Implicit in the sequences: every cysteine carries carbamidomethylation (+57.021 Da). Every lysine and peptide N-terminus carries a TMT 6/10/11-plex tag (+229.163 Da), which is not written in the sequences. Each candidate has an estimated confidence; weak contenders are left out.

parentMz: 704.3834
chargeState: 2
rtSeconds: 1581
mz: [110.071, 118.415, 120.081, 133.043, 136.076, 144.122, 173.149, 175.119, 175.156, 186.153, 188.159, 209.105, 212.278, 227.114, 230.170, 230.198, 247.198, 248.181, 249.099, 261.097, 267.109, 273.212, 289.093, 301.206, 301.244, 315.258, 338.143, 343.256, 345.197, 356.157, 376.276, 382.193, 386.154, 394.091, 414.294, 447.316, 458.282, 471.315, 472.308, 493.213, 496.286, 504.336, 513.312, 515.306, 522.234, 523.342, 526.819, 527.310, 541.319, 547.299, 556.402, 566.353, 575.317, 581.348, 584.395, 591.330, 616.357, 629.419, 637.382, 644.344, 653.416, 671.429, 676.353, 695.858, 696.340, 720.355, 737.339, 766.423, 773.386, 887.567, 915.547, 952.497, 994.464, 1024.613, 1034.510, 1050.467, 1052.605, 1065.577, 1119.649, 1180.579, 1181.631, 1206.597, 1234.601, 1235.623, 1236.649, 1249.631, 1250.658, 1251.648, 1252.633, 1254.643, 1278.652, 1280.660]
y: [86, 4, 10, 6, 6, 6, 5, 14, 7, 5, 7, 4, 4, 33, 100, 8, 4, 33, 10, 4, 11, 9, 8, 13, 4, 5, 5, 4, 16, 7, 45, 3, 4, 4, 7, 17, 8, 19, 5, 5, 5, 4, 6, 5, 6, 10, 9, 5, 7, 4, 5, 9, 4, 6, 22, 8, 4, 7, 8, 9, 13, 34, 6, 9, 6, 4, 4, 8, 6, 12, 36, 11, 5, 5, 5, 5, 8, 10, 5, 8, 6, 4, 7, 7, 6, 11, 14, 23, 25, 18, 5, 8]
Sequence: ALGISPFHEHA
Estimated confidence: 0.99
Monoisotopic mass: 1406.7509 Da; Precursor mass error: +0.9 ppm; Matched intensity: 44%; Backbone bonds with an ion: 8 of 10; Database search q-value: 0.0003; Species: Homo sapiens; Precursor neutral mass: 1406.752 Da; Peptide ends: one end was not made by the enzyme
Labelled peaks:
  110.071 immonium H
  120.081 immonium F
  209.105 y2-H2O
  227.114 y2
  230.170 whole tag
  273.212 a1
  301.206 b1
  338.143 y3-H2O
  356.157 y3
  414.294 b2
  471.315 b3
  493.213 y4
  556.402 a4
  584.395 b4
  591.330 b9++
  653.416 b5-H2O
  671.429 b5
  695.858 prec-NH3++
  737.339 y6
  915.547 b7
  994.464 y9
  1024.613 a8
  1052.605 b8
  1181.631 b9

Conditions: Sampled organism(s): Homo sapiens. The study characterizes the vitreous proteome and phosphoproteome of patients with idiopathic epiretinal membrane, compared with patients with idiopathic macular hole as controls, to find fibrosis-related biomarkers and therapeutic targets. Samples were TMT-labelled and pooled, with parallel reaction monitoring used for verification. Sample conditions: material: vitreous humor. Enzymatic digestion was performed using trypsin. Setup: Orbitrap Exploris 480, HCD.